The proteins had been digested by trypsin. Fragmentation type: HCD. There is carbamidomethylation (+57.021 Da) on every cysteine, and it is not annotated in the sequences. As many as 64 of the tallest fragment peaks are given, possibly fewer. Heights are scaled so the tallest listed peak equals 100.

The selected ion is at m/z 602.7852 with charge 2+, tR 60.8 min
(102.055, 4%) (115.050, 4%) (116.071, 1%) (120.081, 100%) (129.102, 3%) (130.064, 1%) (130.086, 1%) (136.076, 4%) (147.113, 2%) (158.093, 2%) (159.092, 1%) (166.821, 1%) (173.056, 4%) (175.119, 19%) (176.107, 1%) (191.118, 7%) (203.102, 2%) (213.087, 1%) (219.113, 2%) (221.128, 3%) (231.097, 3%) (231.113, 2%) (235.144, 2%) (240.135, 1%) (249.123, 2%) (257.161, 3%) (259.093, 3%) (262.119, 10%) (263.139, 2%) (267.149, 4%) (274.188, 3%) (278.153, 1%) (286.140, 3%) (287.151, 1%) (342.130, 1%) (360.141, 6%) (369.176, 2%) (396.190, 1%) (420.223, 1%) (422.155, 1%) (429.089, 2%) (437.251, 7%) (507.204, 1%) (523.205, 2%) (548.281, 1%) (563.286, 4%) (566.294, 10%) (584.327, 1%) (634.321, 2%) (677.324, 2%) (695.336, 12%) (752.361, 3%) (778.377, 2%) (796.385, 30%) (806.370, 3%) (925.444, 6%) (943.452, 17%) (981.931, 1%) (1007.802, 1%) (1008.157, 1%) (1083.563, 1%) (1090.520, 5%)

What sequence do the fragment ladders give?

With a charge of 2+, the precursor at m/z 602.7852 amounts to 1203.556 Da as a neutral molecule.

y series, C-terminal end first, starting from the mass of water plus a proton (19.018):
y1 175.119: +156.101 = R
y2 274.188: +99.069 = V
y3 437.251: +163.063 = Y
y4 566.294: +129.043 = E
y5 695.336: +129.042 = E
y6 796.385: +101.049 = T
y7 943.452: +147.067 = F
y8 1090.520: +147.068 = F
Spacing between the final y ion and MH+: 114.04 = a gap consistent with N, or G + G

b ladder (N-terminus first), start = proton (1.007):
b? 115.050: +114.043 = a gap consistent with N, or G + G
b? 262.119: +147.069 = F

So far the sequence reads {114.043}FFTEEYVR, with masses in place of the unread parts.

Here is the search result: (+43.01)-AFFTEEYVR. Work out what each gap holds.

- (+43.01)-A: calculated 114.043, observed 114.043
Whole peptide: calculated 1203.556 Da, measured 1203.556.

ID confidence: 0.99
Peak assignments: 175.119 [y1]; 274.188 [y2]; 437.251 [y3]; 566.294 [y4]; 695.336 [y5]; 796.385 [y6]; 943.452 [y7]; 1090.520 [y8]; 115.050 [b1]; 262.119 [b2]; 158.093 [y1-NH3]; 257.161 [y2-NH3]; 420.223 [y3-NH3]; 548.281 [y4-H2O]; 677.324 [y5-H2O]; 778.377 [y6-H2O]; 925.444 [y7-H2O]; 203.102 [internal TE-CO]; 213.087 [internal TE-H2O]; 221.128 [internal FT-CO]; 231.097 [internal TE]; 231.113 [internal FT-H2O]; 235.144 [internal YV-CO]; 249.123 [internal FT]; 259.093 [internal EE]; 263.139 [internal YV]; 342.130 [internal TEE-H2O]; 360.141 [internal TEE]; 396.190 [internal FFT]; 422.155 [internal EEY]; 523.205 [internal TEEY]; 102.055 [imm(E)]; 120.081 [imm(F)]; 136.076 [imm(Y)]